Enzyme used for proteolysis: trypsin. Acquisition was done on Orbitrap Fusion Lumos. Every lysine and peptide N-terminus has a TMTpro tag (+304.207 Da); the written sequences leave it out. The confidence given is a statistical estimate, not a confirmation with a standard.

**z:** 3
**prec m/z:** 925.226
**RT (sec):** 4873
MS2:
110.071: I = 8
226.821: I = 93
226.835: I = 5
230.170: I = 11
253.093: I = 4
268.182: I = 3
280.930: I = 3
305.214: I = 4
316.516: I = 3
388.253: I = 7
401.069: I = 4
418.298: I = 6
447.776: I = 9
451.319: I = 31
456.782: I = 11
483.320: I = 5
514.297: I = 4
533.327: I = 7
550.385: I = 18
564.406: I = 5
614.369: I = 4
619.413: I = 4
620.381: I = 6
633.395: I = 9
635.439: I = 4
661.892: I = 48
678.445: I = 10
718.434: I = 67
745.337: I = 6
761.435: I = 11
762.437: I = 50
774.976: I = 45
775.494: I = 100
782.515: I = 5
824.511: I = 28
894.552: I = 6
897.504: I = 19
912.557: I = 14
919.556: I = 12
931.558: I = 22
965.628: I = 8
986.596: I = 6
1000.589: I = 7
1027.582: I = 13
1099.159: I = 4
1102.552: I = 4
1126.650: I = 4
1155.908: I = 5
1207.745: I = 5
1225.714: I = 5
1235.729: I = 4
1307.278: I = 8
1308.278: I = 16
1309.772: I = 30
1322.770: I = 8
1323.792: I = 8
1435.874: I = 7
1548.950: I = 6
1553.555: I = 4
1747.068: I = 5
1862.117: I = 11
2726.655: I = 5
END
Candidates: {"KLDELDLIVVDHPQVK": "99%"}
Calculated mass: 2772.6571 Da
Matched intensity: 58%
Backbone bonds with an ion: 12 of 15
Order not fixed by the main ion series: K1-D3, E4-L5
Fragment annotation:
ion	m/z
y4	775.494
b7++	718.434
b6++	661.892
b8++	774.976
y1	451.319
b9++	824.511
b11++	931.558
y2	550.385
y5	912.557
y6	1027.582
p-NH3+++	919.556
b11	1862.117
y5++	456.782
y3	678.445
b6	1322.770
b3	965.628
imm. H	110.071
y4++	388.253
b7	1435.874
b8	1548.950
b10	1747.068
b3++	483.320
y8	1225.714
b5	1207.745
y7	1126.650
int DH	253.093
y6++	514.297
cleaved tag	305.214